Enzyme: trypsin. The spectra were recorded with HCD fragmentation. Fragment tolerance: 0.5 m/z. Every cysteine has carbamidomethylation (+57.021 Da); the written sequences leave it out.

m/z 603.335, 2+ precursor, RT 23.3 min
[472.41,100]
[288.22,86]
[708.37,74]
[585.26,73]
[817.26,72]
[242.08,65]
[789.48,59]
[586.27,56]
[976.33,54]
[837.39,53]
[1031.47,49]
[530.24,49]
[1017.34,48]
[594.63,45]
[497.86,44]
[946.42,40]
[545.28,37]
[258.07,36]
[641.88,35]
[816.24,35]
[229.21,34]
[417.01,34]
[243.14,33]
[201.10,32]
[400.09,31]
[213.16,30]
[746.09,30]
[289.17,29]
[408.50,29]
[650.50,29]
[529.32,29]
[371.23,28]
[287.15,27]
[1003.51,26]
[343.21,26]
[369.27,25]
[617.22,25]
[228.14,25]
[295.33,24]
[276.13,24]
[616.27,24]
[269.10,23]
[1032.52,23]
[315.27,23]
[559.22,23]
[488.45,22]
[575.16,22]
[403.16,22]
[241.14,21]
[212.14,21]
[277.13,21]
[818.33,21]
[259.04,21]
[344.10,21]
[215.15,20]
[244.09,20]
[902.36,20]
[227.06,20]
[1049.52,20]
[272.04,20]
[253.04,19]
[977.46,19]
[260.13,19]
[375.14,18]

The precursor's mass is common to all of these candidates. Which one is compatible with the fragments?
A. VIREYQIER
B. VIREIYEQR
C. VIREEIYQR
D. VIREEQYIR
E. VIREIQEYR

The peptide is VIREYQIER (A). Match counts for b and y ions: 10 for A, 6 for B, 6 for C, 7 for D and 6 for E.

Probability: 0.99
Ion assignments:
- 708.37: y5+
- 789.48: b6+
- 837.39: y6+
- 1031.47: b8+
- 594.63: p-H2O++
- 545.28: y4+
- 417.01: y3+
- 213.16: b2+
- 287.15: y2-NH3+
- 369.27: b3+
- 1032.52: b8+ iso1
- 902.36: b7+